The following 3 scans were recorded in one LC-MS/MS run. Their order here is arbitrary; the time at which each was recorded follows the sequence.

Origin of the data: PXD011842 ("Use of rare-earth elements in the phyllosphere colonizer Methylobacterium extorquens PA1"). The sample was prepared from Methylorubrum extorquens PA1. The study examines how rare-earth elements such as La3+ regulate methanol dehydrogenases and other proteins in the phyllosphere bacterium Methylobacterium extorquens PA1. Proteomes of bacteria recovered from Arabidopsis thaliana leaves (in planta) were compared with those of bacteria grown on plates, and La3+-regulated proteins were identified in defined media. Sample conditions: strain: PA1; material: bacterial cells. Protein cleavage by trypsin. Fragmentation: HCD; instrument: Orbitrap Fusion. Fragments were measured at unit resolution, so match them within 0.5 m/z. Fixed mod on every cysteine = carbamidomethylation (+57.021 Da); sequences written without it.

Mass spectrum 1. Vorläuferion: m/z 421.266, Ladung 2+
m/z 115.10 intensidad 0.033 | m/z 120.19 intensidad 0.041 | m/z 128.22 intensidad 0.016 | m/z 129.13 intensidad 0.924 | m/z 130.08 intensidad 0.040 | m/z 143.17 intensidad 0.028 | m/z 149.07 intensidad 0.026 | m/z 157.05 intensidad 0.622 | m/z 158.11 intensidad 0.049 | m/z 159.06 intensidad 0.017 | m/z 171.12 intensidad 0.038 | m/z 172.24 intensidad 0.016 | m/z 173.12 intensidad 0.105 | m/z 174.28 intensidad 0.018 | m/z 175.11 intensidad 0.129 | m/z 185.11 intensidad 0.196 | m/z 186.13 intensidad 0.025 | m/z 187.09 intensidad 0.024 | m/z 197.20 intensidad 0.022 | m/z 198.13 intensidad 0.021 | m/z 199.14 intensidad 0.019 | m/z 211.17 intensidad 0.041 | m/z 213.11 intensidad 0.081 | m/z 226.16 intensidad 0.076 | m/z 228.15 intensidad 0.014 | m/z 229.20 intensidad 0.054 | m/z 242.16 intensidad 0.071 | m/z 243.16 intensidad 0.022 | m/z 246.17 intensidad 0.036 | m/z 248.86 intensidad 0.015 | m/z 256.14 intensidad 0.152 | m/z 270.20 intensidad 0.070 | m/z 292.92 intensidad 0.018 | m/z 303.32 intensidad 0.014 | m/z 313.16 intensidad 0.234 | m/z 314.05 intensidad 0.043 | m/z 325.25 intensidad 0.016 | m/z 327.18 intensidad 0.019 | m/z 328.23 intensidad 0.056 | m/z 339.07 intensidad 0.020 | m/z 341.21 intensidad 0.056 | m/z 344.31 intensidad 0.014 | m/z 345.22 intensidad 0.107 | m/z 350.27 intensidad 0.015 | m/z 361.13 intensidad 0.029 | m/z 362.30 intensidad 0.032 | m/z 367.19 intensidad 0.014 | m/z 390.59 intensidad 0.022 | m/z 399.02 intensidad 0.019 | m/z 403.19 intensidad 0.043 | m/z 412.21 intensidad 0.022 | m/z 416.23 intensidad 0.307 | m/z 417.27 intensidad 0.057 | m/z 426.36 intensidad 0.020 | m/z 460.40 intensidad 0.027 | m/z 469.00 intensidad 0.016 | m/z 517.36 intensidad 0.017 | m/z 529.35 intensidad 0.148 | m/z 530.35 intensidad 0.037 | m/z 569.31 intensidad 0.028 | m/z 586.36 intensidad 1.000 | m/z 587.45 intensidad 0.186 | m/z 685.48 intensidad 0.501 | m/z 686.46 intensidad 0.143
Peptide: (+43.01)-IVGLAVAR, probability 0.90
Peak identities: a1 (129.13) | b1 (157.05) | y1 (175.11) | y2-NH3 (229.20) | y2 (246.17) | b2 (256.14) | b3 (313.16) | y3-NH3 (328.23) | y3 (345.22) | y4 (416.23) | y4 13C (417.27) | b4 (426.36) | y5 (529.35) | y5 13C (530.35) | y6-NH3 (569.31) | y6 (586.36) | y6 13C (587.45) | y7 (685.48) | y7 13C (686.46)
Retention time: 80.4 min

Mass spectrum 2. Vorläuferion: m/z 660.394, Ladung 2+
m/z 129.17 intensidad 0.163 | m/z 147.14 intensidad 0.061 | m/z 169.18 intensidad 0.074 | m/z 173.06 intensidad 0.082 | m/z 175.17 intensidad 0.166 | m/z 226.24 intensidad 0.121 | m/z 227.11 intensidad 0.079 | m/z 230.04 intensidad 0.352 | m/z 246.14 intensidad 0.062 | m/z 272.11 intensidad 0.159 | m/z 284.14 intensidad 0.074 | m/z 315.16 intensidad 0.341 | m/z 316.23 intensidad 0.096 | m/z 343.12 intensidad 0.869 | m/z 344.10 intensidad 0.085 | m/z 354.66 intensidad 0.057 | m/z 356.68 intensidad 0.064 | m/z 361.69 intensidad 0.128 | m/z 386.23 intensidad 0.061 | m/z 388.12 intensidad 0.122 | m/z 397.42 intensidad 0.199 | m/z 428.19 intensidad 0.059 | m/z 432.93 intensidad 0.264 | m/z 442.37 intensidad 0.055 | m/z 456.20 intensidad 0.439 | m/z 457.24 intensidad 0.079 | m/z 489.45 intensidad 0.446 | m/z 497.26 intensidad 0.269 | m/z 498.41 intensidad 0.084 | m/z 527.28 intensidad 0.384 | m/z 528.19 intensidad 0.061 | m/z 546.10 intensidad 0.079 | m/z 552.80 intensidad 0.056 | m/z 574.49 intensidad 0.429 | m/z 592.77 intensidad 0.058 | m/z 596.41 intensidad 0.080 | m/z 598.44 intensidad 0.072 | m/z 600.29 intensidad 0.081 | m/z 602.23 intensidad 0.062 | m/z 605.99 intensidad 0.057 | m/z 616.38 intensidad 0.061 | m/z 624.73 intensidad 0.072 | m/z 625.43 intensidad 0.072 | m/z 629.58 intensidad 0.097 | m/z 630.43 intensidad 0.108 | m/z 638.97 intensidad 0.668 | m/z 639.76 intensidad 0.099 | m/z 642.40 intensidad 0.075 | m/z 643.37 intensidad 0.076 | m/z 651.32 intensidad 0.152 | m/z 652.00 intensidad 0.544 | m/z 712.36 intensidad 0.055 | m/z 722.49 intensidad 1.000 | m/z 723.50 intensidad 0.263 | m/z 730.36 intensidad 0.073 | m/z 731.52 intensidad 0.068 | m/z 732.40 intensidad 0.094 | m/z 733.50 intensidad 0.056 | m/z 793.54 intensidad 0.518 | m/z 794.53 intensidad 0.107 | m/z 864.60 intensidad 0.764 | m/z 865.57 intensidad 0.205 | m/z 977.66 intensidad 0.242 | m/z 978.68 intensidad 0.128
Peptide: (+43.01)-EGLIAAPKPKPR, probability 0.90
Peak identities: b1 (173.06) | y1 (175.17) | b2 (230.04) | y2 (272.11) | a3 (315.16) | b3 (343.12) | y6++ (361.69) | y7++ (397.42) | a4 (428.19) | y8++ (432.93) | b4 (456.20) | b4 13C (457.24) | y9++ (489.45) | y4 (497.26) | y4 13C (498.41) | b5 (527.28) | b5 13C (528.19) | y11++ (574.49) | b6 (598.44) | y5 (625.43) | prec-H2O++ (651.32) | y6 (722.49) | y6 13C (723.50) | y7 (793.54) | y7 13C (794.53) | y8 (864.60) | y8 13C (865.57) | y9 (977.66) | y9 13C (978.68)
Retention time: 32.1 min

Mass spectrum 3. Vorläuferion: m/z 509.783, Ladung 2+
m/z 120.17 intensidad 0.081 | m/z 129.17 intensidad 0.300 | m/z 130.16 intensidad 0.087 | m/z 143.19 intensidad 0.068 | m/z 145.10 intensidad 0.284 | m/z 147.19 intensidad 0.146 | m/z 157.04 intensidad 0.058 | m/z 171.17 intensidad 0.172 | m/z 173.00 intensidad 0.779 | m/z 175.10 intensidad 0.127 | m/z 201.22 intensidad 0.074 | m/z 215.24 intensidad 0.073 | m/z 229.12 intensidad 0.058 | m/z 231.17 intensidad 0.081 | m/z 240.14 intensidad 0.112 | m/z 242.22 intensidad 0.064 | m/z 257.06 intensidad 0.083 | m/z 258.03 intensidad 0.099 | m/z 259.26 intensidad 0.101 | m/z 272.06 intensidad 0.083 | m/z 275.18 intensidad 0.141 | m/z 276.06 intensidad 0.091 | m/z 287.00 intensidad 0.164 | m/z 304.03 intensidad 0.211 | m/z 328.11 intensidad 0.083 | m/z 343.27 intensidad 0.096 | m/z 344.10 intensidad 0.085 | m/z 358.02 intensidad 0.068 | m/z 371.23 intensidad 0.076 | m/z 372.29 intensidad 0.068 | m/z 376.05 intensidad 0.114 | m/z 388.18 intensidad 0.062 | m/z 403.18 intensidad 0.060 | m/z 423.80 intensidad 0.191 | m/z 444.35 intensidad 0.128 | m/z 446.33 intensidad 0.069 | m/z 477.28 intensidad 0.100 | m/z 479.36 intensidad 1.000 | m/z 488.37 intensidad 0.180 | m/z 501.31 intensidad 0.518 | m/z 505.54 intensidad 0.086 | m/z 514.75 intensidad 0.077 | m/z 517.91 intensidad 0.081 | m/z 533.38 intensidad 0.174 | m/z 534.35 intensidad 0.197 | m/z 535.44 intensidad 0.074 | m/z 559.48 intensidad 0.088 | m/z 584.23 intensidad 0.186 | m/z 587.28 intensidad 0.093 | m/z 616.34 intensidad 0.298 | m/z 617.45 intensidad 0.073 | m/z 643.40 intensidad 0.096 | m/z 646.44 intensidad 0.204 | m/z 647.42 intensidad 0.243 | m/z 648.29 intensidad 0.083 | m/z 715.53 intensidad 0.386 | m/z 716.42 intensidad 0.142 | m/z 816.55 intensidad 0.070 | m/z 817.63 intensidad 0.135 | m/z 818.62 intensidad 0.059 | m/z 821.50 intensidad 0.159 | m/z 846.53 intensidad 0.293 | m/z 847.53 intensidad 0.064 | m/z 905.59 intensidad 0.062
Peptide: (+43.01)-EMVDLLKK, probability 0.90
Peak identities: y1-H2O or y2-H2O++ (129.17) | a1 (145.10) | y1 (147.19) | b1 (173.00) | y2 (275.18) | b2 (304.03) | y3-NH3 (371.23) | y3 (388.18) | b3 (403.18) | y7++ (423.80) | y4 (501.31) | y5 (616.34) | y5 13C (617.45) | y6 (715.53) | y6 13C (716.42) | y7 (846.53) | y7 13C (847.53)
Retention time: 61.4 min